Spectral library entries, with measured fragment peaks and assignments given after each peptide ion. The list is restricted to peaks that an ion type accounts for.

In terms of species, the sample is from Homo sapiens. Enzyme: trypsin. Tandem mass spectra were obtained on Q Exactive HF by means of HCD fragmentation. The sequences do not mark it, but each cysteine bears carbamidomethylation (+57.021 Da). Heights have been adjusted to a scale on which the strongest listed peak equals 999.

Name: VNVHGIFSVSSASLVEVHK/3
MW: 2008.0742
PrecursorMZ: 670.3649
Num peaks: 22
120.081 761 immonium F
129.102 955 y1-H2O
130.086 525 y1-NH3
147.113 999 y1
214.119 205 b2
266.161 316 y2-H2O
284.172 734 y2
383.240 293 y3
450.245 177 b4
507.266 173 b5
512.282 404 y4
611.351 726 y5
620.351 351 b6
724.434 292 y6
767.421 235 b7
811.467 728 y7
836.441 623 b8-H2O
854.451 530 b8
882.504 288 y8
935.513 277 b9-H2O
969.536 297 y9
1056.568 390 y10
Probability correct: 0.99